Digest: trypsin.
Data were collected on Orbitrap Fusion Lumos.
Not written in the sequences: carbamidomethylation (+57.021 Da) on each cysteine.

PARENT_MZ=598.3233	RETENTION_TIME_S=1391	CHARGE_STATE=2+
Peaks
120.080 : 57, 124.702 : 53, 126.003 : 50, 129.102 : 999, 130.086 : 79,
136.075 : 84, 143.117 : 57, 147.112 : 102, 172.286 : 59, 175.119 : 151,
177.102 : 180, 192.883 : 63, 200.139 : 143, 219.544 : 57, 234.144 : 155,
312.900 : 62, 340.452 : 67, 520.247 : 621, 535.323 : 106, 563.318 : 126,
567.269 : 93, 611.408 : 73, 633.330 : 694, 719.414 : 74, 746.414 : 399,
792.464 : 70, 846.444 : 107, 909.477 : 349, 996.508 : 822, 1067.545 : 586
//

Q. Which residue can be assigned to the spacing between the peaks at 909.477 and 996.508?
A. The residue mass of serine (S) is 87.032, which matches the gap of 87.031.

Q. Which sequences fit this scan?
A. KASYIIGSNSR, probability 0.99

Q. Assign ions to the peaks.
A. imm Y at 136.075 | y1+ at 175.119 | b2+ at 200.139 | y5+ at 520.247 | a5+ at 535.323 | b5+ at 563.318 | y6+ at 633.330 | y7+ at 746.414 | y8+ at 909.477 | y9+ at 996.508 | y10+ at 1067.545

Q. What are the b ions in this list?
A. b2 and b5.

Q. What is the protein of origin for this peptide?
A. Candidate beta-D/alpha-L-glycosyltransferase Glycosyltransferase family 2 (Fjoh_4989, A5F9X9), residues 367 to 377.

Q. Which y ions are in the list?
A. y1, y5, y6, y7, y8, y9 and y10.

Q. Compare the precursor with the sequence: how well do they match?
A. Calc. m/z 598.3251, error -3.0 ppm.